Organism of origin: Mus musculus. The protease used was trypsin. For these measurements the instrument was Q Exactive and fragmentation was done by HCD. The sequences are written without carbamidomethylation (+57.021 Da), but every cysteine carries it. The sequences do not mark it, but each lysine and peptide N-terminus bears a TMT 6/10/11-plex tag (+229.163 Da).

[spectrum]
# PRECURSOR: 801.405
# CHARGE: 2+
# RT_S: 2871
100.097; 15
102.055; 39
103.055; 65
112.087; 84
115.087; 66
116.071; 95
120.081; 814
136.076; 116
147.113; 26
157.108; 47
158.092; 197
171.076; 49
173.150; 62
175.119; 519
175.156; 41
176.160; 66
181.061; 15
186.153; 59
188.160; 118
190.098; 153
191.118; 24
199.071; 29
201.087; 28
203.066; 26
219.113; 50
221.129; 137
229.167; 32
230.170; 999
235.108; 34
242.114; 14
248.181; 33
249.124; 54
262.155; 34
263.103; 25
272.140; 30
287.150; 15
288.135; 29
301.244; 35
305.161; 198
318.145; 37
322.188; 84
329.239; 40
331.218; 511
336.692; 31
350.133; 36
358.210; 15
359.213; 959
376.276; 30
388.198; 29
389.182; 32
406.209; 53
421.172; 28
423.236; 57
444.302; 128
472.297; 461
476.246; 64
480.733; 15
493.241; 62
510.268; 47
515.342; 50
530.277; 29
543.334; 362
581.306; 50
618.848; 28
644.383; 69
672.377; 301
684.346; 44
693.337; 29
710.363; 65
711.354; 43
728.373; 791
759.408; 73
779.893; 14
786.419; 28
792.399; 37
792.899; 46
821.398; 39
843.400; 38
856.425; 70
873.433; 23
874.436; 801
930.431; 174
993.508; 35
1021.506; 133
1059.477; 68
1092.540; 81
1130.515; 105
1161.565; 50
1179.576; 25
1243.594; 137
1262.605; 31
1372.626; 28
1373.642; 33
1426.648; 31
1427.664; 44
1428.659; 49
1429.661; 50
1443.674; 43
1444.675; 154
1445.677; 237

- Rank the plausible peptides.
  ELAESDFASTFR
Reliability: firm
Not ruled out: -

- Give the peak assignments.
  102.055 -> imm(E), 112.087 -> imm(R-NH3), 120.081 -> imm(F), 157.108 -> y1-H2O, 158.092 -> y1-NH3, 175.119 -> y1, 191.118 -> FA-CO internal, 201.087 -> AE internal, 203.066 -> SD internal, 219.113 -> FA internal, 221.129 -> TF-CO internal, 230.170 -> whole tag, 235.108 -> DF-CO internal, 249.124 -> TF internal, 263.103 -> DF internal, 305.161 -> y2-NH3, 322.188 -> y2, 331.218 -> a1, 350.133 -> SDF internal, 359.213 -> b1, 406.209 -> y3-NH3, 421.172 -> SDFA internal, 423.236 -> y3, 444.302 -> a2, 472.297 -> b2, 493.241 -> y4-NH3, 510.268 -> y4, 515.342 -> a3, 543.334 -> b3, 581.306 -> y5, 644.383 -> a4, 672.377 -> b4, 710.363 -> y6-H2O, 728.373 -> y6, 759.408 -> b5, 792.399 -> precursor-H2O++, 792.899 -> precursor-NH3++, 843.400 -> y7, 856.425 -> b6-H2O, 874.436 -> b6, 930.431 -> y8, 993.508 -> a7, 1021.506 -> b7, 1059.477 -> y9, 1092.540 -> b8, 1130.515 -> y10, 1161.565 -> b9-H2O, 1179.576 -> b9, 1243.594 -> y11, 1262.605 -> b10-H2O